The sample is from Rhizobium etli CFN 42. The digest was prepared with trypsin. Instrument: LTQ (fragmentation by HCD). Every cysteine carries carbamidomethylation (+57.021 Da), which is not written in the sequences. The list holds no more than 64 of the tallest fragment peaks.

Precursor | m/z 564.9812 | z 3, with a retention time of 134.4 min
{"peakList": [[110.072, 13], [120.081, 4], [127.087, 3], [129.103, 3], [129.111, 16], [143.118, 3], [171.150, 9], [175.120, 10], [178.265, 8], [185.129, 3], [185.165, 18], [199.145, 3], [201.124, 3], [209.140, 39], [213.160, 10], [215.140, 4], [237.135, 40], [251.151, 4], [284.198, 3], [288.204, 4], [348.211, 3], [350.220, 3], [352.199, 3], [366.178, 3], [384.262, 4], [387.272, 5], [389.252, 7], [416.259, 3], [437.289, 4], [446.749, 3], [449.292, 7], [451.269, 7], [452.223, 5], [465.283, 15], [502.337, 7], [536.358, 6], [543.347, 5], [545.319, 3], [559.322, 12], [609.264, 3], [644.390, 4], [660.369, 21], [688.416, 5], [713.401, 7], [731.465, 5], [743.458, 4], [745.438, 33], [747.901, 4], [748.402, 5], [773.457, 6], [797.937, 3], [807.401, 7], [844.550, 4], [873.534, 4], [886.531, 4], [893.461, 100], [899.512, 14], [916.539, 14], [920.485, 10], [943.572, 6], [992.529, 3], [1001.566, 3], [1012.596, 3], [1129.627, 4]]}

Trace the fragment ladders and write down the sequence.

Charge 3+ and m/z 564.9812 put the neutral mass of the precursor at 1691.922 Da.

y series, reading in from the C-terminus, initial value water plus a proton (19.018):
y1 175.120: +156.102 = R
y2 288.204: +113.084 = L/I
y3 387.272: +99.068 = V
y5 559.322: +172.050 = a gap (could be D + G, in either order)
y6 660.369: +101.047 = T
y7 773.457: +113.088 = L/I
y8 886.531: +113.074 = L/I
y9 1001.566: +115.035 = D
y10 1129.627: +128.061 = Q
From the final y ion to the whole peptide (MH+): 563.30 = an unread stretch

The b ions, taken from the N-terminus, build up from a proton (1.007):
b2 199.145: +198.138 = tentatively V + V
b ion 807.401: +608.256 = an unread stretch
b ion 920.485: +113.084 = L/I

Across the two ladders, b 199.145 to the complement of y 1129.627: 365.16 = an unread stretch

Combined: <gap 198.138><gap 365.16>QDLLT<gap 172.050>VLR. These steps give only the mass of each gap. L stands for leucine or isoleucine, which have the same mass.

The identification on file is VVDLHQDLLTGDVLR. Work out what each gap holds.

The gap of 198.138 is VV, calculated 198.137.
The gap of 365.16 is DLH, calculated 365.170.
The gap of 172.050 is GD, calculated 172.048.
Total: 1691.921 Da calculated, 1691.922 Da from the precursor.

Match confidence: 99%
Peak identities: 110.072 is imm H; 171.150 is a2; 175.120 is y1; 199.145 is b2; 288.204 is y2; 387.272 is y3; 559.322 is y5; 660.369 is y6; 747.901 is y13++; 748.402 is y13++ M+1; 773.457 is y7; 807.401 is b7; 886.531 is y8; 920.485 is b8; 1001.566 is y9; 1129.627 is y10